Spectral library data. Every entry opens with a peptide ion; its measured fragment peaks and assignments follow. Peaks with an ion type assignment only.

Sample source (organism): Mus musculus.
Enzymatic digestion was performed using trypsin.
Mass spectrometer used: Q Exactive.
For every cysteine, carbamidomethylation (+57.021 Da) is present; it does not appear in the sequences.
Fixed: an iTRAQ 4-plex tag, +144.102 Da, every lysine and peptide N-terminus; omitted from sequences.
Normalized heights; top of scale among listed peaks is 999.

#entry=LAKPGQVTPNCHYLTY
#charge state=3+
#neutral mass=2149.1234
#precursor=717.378
#m/e|Abundance|Ion
110.0710|999|immonium H
133.0430|193|immonium C(cam)
136.0760|359|immonium Y
145.1090|553|intact tag
182.0810|88|y_1
265.1180|82|y_2-H2O
372.1320|184|internal PNC
378.2500|91|b_5++
442.2830|425|b_6++
491.8180|242|b_7++
533.3360|268|b_8-H2O++
542.3410|380|b_8++
601.4290|268|b_3
647.8890|209|b_10++
727.9050|132|b_11++
883.5610|114|b_6
982.6280|152|b_7
1065.6660|99|b_8-H2O
1083.6801|142|b_8
Conf.: 99%

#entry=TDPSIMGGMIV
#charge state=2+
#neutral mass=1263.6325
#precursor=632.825
#m/e|Abundance|Ion
104.0530|266|immonium M
145.1090|220|intact tag
231.1700|175|y_2
246.0910|121|internal MGG
246.1560|54|b_1
333.1890|81|a_2
361.1840|601|b_2
517.2740|87|a_4
527.2590|140|b_4-H2O
543.2610|40|internal PSIMGG
545.2690|357|b_4
630.3590|225|a_5
640.3420|193|b_5-H2O
658.3540|515|b_5
761.4000|38|a_6
789.3950|175|b_6
846.4160|128|b_7
875.4460|60|a_8
885.4290|52|b_8-H2O
903.4370|999|b_8
1006.4830|133|a_9
1034.4771|149|b_9
Conf.: 99%

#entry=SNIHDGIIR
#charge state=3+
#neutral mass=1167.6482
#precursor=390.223
#m/e|Abundance|Ion
110.0710|999|immonium H
112.0870|53|immonium R-NH3
145.1080|237|intact tag
158.0930|179|y_1-NH3
175.1190|799|y_1
204.1450|31|a_1
232.1410|134|b_1
253.0930|56|internal HD
271.1770|173|y_2-NH3
286.1390|83|internal DGI
288.2030|106|y_2
298.6680|42|b_4++
318.1890|62|a_2
328.1740|42|b_2-H2O
346.1840|524|b_2
355.7010|35|y_6++
356.1810|69|b_5++
384.6920|58|b_6++
431.2740|276|a_3
458.3090|425|y_4
459.2690|210|b_3
555.3280|28|y_5-H2O
573.3360|280|y_5
710.3960|39|y_6
Conf.: 99%

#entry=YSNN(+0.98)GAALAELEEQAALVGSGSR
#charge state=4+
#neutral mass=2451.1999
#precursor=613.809
#m/e|Abundance|Ion
101.0710|91|immonium Q
102.0550|102|immonium E
136.0760|190|immonium Y
145.1090|151|intact tag
157.1330|114|internal AL-CO
175.1190|388|y_1
185.1290|132|internal AL
201.0870|153|internal AE
215.1390|147|internal EL-CO
240.0980|82|internal EQ-H2O
243.1330|163|internal EL
244.0930|167|internal N(+0.98)GA
258.1080|83|internal EQ
314.1710|90|internal LAE
319.1720|92|y_3
406.2050|145|y_4
463.2260|913|y_5
509.2490|83|b_3
562.2950|617|y_6
624.2760|178|b_4
675.3790|408|y_7
681.2960|380|b_5
724.3410|130|a_6
746.4170|344|y_8
752.3330|787|b_6
817.4540|213|y_9
823.3710|999|b_7
936.4570|216|b_8
945.5150|81|y_10
1007.4960|82|b_9
1074.5520|111|y_11
1136.5320|127|b_10
1203.6010|93|y_12
Conf.: 95%

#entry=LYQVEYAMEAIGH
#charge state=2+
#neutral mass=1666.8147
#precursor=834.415
#m/e|Abundance|Ion
104.0530|57|immonium M
110.0710|423|immonium H
136.0750|294|immonium Y
145.1080|310|intact tag
156.0770|971|y_1
195.0870|283|y_2-H2O
203.0850|62|internal AM
213.0980|999|y_2
228.1340|50|internal QV
230.1990|104|a_1
258.1930|218|b_1
261.0910|124|internal ME
292.1290|73|internal YQ
326.1830|106|y_3
332.1280|116|internal AME
357.1760|53|internal QVE
364.1510|70|internal EYA
397.2180|77|y_4
421.2550|162|b_2
463.2200|46|internal VEYA
521.3210|194|a_3
526.2620|54|y_5
549.3150|766|b_3
648.3840|389|b_4
749.4290|60|a_5
760.4010|52|b_5-NH3
777.4260|830|b_5
912.4950|111|a_6
940.4890|268|b_6
1011.5270|299|b_7
Conf.: 99%